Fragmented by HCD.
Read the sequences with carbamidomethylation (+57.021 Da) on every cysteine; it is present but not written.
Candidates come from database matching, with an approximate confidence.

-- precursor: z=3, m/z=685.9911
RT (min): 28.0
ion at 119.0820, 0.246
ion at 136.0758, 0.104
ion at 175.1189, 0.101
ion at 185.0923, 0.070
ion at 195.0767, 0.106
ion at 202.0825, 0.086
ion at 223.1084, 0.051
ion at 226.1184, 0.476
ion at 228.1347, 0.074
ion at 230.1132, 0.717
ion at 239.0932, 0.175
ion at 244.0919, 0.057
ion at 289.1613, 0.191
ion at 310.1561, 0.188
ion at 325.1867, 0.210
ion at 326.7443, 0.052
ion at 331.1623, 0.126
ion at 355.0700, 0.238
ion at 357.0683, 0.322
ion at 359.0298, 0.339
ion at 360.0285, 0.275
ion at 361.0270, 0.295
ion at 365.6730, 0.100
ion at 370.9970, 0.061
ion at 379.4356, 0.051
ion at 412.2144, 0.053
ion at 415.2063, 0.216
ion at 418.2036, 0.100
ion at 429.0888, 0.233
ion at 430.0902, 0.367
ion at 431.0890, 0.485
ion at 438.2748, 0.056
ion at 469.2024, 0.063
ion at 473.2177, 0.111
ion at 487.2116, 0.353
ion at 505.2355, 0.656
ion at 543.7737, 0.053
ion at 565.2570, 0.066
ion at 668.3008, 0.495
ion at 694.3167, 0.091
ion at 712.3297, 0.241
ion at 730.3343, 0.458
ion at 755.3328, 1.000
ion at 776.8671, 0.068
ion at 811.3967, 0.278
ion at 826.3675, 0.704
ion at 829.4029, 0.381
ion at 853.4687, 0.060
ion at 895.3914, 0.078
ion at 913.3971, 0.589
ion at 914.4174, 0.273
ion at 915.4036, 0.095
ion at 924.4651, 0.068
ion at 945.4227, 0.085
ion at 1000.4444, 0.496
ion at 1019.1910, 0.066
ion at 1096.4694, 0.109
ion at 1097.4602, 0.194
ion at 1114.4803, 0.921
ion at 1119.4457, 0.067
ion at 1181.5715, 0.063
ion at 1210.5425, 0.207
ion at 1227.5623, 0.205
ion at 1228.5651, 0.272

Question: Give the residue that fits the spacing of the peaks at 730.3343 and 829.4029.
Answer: The peaks are 99.0686 apart, matching valine (V) with residue mass 99.0684.

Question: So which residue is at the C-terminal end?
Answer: R, arginine.

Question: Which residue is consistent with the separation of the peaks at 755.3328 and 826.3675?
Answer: gap=71.0347; residue=alanine (A); residue mass=71.0371

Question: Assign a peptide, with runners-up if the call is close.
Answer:
- TQTSSPQVLNSSASYSENR 0.99

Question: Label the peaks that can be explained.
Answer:
immonium Y: 136.0758
y1+: 175.1189
int. SP: 185.0923
int. NS: 202.0825
int. PQ: 226.1184
int. QV: 228.1347
b2+: 230.1132
int. EN: 244.0919
y2+: 289.1613
int. PQV: 325.1867
b3+: 331.1623
y3+: 418.2036
b5-H2O+: 487.2116
y4+: 505.2355
y5+: 668.3008
b7-H2O+: 712.3297
b7+: 730.3343
y6+: 755.3328
b8-H2O+: 811.3967
y7+: 826.3675
b8+: 829.4029
y8-H2O+: 895.3914
y8+: 913.3971
y10-H2O+: 1096.4694
y10-NH3+: 1097.4602
y10+: 1114.4803
y11-NH3+: 1210.5425
y11+: 1227.5623
y11+ isotope: 1228.5651

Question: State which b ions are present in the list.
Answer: b2, b3, b7 and b8.